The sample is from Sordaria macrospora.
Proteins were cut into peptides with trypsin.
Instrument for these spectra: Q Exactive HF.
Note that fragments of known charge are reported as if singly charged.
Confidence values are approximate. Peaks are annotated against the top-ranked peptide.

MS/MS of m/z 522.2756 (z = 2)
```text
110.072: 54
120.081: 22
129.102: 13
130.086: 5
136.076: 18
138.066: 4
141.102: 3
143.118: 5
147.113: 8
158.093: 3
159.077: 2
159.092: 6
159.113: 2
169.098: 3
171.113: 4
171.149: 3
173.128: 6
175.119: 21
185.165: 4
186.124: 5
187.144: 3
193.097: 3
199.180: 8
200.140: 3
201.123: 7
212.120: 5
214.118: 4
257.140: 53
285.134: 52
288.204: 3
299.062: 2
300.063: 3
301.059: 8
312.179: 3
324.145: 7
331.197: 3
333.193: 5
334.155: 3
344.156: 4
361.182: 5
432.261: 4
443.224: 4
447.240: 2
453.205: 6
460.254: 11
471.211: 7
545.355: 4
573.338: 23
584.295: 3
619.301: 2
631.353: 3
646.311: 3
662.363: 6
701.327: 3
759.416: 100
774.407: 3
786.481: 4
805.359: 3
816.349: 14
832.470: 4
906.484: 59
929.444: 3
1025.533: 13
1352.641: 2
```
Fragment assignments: 110.072 imm H, 120.081 imm F, 158.093 y1-NH3, 159.092 imm W, 175.119 y1, 257.140 a2, 285.134 b2, 334.155 internal FW, 344.156 y3-NH3, 361.182 y3, 443.224 a3, 447.240 internal FWL, 453.205 b3-H2O, 460.254 y4, 471.211 b3, 573.338 y5, 584.295 b4, 759.416 y6, 906.484 y7
Top candidate: HFWLVGER (confidence 99%)
Modifications: none | Elemental formula: C50H70N14O11 | Monoisotopic mass: 1042.5348 Da | Explained intensity: 66% | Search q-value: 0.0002 | Protein match: Oligopeptide transporter (SMACR_00272, A0A8S9A443) | Residues: 277-284 | Protein's organism: Sordaria macrospora